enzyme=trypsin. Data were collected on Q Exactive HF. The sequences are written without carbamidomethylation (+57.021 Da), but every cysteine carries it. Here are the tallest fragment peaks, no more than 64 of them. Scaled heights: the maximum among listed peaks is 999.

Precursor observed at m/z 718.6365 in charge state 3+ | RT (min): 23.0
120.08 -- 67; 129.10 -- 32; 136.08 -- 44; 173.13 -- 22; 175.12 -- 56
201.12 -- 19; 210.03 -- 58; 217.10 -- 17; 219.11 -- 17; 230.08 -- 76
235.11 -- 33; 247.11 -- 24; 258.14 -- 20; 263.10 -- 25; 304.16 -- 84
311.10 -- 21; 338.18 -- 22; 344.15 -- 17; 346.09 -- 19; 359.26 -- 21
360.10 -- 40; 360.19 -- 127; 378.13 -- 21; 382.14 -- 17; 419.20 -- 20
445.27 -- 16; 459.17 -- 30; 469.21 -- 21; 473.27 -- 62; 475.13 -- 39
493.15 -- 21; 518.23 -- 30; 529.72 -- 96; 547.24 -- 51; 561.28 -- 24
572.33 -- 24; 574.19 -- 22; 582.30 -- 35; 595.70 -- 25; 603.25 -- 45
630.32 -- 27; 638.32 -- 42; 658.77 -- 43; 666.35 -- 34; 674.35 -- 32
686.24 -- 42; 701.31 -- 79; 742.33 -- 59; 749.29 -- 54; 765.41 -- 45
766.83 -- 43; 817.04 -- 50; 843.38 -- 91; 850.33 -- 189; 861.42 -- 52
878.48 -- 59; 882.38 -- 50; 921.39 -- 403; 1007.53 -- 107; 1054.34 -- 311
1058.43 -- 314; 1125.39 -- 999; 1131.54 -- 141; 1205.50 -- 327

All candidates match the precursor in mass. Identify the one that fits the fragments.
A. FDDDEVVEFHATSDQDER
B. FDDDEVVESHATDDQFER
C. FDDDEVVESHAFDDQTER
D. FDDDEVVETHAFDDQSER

Candidate A. Ion types: b and y; matched: 12 for A, 7 for B, 7 for C and 8 for D.

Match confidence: 0.99
Assigned peaks:
| m/z | ion |
|---|---|
| 175.12 | y(1) |
| 304.16 | y(2) |
| 547.24 | y(4) |
| 749.29 | y(6) |
| 850.33 | y(7) |
| 921.39 | y(8) |
| 1058.43 | y(9) |
| 529.72 | y(9)^2 |
| 1205.50 | y(10) |
| 603.25 | y(10)^2 |
| 766.83 | y(13)^2 |
| 263.10 | b(2) |
| 378.13 | b(3) |
| 493.15 | b(4) |
| 658.77 | y(11)-18^2 |
| 235.11 | a(2) |
| 360.10 | internal-DDE |
| 475.13 | internal-DDDE |
| 120.08 | imm F |